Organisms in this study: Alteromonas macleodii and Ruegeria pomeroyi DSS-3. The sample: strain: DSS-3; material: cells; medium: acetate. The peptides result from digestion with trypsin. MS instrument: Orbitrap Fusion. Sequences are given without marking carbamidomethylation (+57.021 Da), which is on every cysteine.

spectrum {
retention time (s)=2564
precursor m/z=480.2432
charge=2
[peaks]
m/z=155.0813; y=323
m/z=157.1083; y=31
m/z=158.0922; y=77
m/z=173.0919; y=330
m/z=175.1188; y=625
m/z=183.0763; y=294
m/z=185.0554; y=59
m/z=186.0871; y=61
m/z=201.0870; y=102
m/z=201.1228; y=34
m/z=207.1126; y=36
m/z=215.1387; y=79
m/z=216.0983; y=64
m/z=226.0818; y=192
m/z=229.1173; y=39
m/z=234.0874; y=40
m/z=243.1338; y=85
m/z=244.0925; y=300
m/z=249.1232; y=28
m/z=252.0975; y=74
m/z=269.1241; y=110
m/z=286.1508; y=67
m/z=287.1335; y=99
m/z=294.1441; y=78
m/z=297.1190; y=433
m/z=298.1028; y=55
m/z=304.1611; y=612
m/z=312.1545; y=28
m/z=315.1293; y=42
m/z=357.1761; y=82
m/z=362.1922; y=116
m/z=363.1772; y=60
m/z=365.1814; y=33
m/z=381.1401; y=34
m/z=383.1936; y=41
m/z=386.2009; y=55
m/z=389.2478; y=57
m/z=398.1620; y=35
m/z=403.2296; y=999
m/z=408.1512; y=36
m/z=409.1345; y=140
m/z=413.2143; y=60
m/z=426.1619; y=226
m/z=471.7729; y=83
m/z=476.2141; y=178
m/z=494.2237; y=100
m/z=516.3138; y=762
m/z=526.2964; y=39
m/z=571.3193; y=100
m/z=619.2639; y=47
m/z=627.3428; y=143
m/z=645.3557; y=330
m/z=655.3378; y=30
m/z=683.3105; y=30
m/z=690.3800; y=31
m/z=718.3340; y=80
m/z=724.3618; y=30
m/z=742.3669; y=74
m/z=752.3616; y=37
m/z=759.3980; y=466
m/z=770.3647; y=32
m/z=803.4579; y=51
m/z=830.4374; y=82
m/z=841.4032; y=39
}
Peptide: EANELVER (99%)
Mods: none; Monoisotopic mass: 958.4720 Da; Precursor mass error: -0.1 ppm; Intensity explained: 75%; Bond coverage: 7 of 7; Protein: tRNA-2-methylthio-N(6)-dimethylallyladenosine synthase (miaB, Q5LLM0); Residues: 186-193; Organism: Ruegeria pomeroyi; Observed mass: 958.472 Da; Residues the ladder does not order: none
Peak annotations:
ion	m/z
y(3)	403.2296
y(4)	516.3138
y(1)	175.1188
y(2)	304.1611
y(6)	759.3980
b(3)-H2O	297.1190
y(5)	645.3557
a(2)	173.0919
internal NE	244.0925
b(2)-H2O	183.0763
b(4)-H2O	426.1619
internal NE-H2O	226.0818
y(5)-H2O	627.3428
b(2)	201.0870
a(3)	287.1335
internal EL	243.1338
y(7)	830.4374
internal NEL	357.1761
internal EL-CO	215.1387
y(1)-NH3	158.0922
y(6)-NH3	742.3669
y(2)-H2O	286.1508
internal NE-CO	216.0983
internal AN	186.0871
b(3)-NH3	298.1028
y(3)-NH3	386.2009
b(3)	315.1293
internal VE	229.1173
internal VE-CO	201.1228
y(1)-H2O	157.1083